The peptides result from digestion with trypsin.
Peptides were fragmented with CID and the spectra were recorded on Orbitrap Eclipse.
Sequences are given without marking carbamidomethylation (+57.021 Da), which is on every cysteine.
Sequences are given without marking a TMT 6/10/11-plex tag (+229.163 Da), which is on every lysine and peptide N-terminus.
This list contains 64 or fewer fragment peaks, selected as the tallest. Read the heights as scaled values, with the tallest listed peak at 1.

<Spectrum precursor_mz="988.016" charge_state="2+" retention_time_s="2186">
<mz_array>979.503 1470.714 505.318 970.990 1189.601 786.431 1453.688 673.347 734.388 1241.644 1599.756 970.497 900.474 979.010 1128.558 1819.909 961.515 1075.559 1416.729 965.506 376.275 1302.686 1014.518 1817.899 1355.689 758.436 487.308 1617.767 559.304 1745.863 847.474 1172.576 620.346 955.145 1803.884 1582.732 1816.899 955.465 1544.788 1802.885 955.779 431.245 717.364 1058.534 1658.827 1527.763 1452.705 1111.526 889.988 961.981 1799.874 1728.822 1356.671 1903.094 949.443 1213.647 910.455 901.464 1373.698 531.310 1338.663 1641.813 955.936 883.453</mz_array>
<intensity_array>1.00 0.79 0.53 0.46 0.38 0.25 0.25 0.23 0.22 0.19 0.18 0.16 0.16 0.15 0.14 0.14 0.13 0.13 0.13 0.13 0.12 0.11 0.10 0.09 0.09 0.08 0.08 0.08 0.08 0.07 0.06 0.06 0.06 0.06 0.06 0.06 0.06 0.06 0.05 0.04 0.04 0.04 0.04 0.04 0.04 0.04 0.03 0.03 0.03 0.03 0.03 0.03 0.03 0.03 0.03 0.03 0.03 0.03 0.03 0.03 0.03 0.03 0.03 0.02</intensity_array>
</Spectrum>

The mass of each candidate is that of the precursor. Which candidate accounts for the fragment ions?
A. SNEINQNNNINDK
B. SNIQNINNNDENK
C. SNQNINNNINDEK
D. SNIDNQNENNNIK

SNQNINNNINDEK, labeled C. The counts of b and y ions that match are 6 for A, 10 for B, 23 for C and 6 for D.

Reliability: very strong
Assigned peaks:
376.28 y1
431.25 b2
487.31 y2-H2O
505.32 y2
531.31 a3
559.30 b3
620.35 y3
673.35 b4
717.36 y4-NH3
734.39 y4
758.44 a5
786.43 b5
847.47 y5
883.45 b6-NH3
900.47 b6
961.52 y6
979.01 p-H2O 2+
979.50 p-NH3 2+
1014.52 b7
1058.53 y7-NH3
1075.56 y7
1111.53 b8-NH3
1128.56 b8
1172.58 y8-NH3
1189.60 y8
1213.65 a9
1241.64 b9
1302.69 y9
1338.66 b10-NH3
1355.69 b10
1416.73 y10
1452.71 b11-H2O
1453.69 b11-NH3
1470.71 b11
1527.76 y11-NH3
1544.79 y11
1582.73 b12-NH3
1599.76 b12
1641.81 y12-NH3
1658.83 y12